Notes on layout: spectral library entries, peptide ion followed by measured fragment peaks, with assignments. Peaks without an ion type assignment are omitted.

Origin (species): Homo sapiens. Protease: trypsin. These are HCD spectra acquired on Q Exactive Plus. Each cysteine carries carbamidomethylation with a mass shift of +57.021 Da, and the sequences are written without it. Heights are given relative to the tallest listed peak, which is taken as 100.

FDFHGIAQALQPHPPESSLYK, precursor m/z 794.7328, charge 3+
101.071  19 (Q immonium)
110.071  65 (H immonium)
120.081  50 (F immonium)
129.102  39 (y(1)-H2O)
130.086  21 (y(1)-NH3)
136.076  50 (Y immonium)
147.113  38 (y(1))
157.133  7 (internal IA-CO)
173.128  12 (internal SL-CO)
185.128  10 (internal IA)
200.103  8 (internal AQ)
201.124  10 (internal SL)
207.124  25 (internal PH-CO)
235.120  20 (internal PH)
242.149  9 (internal LQ)
257.138  7 (internal FH-CO)
285.134  11 (internal FH)
310.176  21 (y(2))
460.739  12 (y(8)^2)
519.234  14 (a(4))
547.228  14 (b(4))
604.249  13 (b(5))
658.346  9 (y(18)^3)
717.335  19 (b(6))
788.371  12 (b(7))
789.394  8 (y(14)-NH3^2)
823.417  17 (y(7))
833.432  9 (y(15)^2)
902.461  9 (y(8)-H2O)
918.492  13 (y(17)^2)
920.471  100 (y(8))
987.468  23 (b(9))
1028.501  8 (b(19)-NH3^2)
1100.551  12 (b(10))
1154.581  32 (y(10))
1228.615  16 (b(11))
ID confidence: 99%

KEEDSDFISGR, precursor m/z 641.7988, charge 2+
101.108  15 (a(1))
102.055  18 (E immonium)
120.081  16 (F immonium)
158.092  12 (y(1)-NH3)
175.119  36 (y(1))
231.097  17 (internal EE-CO)
232.140  12 (y(2))
240.134  40 (b(2)-H2O)
241.081  11 (internal EE-H2O)
241.117  13 (b(2)-NH3)
258.144  17 (b(2))
259.092  10 (internal EE)
302.146  10 (y(3)-NH3)
319.172  28 (y(3))
369.176  24 (b(3)-H2O)
387.187  9 (b(3))
432.256  18 (y(4))
502.214  11 (b(4))
579.325  73 (y(5))
632.798  9 (precursor-H2O^2)
633.287  24 (precursor-NH3^2)
694.352  20 (y(6))
704.268  10 (b(6))
781.382  73 (y(7))
896.408  51 (y(8))
1007.445  17 (y(9)-H2O)
1025.452  99 (y(9))
1136.486  18 (y(10)-H2O)
1154.496  100 (y(10))
ID confidence: 99%